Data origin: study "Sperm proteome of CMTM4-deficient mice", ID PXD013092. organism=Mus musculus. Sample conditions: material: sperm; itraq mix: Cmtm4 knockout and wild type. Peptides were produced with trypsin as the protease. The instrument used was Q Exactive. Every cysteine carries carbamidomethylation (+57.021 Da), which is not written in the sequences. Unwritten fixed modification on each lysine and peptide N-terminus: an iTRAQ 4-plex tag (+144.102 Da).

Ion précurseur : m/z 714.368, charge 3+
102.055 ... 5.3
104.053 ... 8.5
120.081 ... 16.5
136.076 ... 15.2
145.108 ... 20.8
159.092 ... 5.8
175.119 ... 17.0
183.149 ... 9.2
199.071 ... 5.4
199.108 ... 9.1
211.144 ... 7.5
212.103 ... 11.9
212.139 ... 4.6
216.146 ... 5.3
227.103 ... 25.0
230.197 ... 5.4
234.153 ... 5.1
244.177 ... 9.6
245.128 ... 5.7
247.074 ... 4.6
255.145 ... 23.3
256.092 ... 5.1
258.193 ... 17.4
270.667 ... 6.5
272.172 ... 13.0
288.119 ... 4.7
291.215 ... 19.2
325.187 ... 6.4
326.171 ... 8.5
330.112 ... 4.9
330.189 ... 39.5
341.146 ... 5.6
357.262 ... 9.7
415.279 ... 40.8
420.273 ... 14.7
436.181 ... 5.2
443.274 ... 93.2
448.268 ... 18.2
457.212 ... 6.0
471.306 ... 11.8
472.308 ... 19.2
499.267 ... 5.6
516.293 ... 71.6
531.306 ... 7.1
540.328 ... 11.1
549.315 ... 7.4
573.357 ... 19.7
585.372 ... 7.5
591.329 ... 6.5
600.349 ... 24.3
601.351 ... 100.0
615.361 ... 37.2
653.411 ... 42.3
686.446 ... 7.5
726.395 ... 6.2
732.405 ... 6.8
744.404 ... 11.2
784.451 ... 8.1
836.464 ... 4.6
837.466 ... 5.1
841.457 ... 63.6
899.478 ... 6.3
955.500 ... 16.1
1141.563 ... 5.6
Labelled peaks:
y1	175.119
y2	272.172
y4	516.293
y5	615.361
y6	744.404
y7	841.457
y8	955.500
y10	1141.563
b1	216.146
b2	330.189
b3	443.274
b4	540.328
b5	653.411
b6	784.451
b7	899.478
y2-NH3	255.145
y4-NH3	499.267
y6-H2O	726.395
a3	415.279
int. IP-CO	183.149
int. PE-CO	199.108
int. IP	211.144
int. NP	212.103
int. PE	227.103
int. PF	245.128
int. MD	247.074
int. TGE	288.119
int. NIP	325.187
int. PEV	326.171
int. ENP	341.146
int. PIMD	457.212
E immonium	102.055
M immonium	104.053
F immonium	120.081
tag ion	145.108
Best candidate: ANIPIMDTGENPEVPFPR (high, 99%)
Chemical formula: C92[13C]3H149N24[15N]O29S; Calculated mass: 2140.0745 Da; Backbone bonds with an ion: 15 of 17; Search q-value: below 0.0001; Protein match: V-type proton ATPase 116 kDa subunit a 1 (Atp6v0a1, Q9Z1G4); Position in protein: 75-92; Protein's organism: Mus musculus; Residues whose order the peaks leave open: G9-E10, P15-F16